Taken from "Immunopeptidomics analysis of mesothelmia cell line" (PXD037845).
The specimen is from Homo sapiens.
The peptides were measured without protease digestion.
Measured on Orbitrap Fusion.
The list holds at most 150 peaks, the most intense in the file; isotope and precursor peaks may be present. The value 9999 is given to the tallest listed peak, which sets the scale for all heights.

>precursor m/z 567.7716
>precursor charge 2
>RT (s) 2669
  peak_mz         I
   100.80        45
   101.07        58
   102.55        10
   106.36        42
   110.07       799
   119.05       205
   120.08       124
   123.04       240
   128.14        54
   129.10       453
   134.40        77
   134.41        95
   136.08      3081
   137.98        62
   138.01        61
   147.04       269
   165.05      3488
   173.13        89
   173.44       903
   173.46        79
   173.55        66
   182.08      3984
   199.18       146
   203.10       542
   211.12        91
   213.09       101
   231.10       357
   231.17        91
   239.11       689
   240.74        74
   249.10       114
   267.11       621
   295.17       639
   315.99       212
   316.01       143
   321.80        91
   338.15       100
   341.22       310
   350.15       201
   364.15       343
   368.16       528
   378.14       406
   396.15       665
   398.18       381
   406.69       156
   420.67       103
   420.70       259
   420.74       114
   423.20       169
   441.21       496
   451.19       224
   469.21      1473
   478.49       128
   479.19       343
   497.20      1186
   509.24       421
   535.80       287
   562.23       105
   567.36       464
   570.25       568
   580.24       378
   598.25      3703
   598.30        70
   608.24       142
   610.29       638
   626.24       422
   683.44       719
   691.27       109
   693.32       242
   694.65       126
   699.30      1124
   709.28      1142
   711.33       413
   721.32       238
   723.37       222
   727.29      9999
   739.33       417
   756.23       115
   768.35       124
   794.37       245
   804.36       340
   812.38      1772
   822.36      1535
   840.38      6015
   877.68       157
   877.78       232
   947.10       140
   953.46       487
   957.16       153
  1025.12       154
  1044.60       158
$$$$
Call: TETHEELLY (85%); alternatively TEHTEELLY (10%)
Modifications: none
Monoisotopic mass: 1133.5241 Da
Bond coverage: 6 of 8
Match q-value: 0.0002
Organism: Homo sapiens
Precursor neutral mass: 1133.529 Da
Order not shown by the fragments: T1-E2, T3-H4
Ions assigned for the first candidate:
727.29 → b6
840.38 → b7
182.08 → y1
598.25 → b5
136.08 → immonium Y
812.38 → a7
822.36 → b7-H2O
469.21 → b4
497.20 → internal ETHE
709.28 → b6-H2O
699.30 → a6
110.07 → immonium H
239.11 → internal TH
396.15 → internal HEE
295.17 → y2
267.11 → internal HE
570.25 → a5
203.10 → a2
368.16 → internal ETH
441.21 → a4
953.46 → b8
509.24 → internal HEEL
378.14 → internal HEE-H2O
580.24 → b5-H2O
231.10 → b2
364.15 → b6++
451.19 → b4-H2O
350.15 → internal ETH-H2O
249.10 → internal HE-H2O
213.09 → b2-H2O
211.12 → internal TH-CO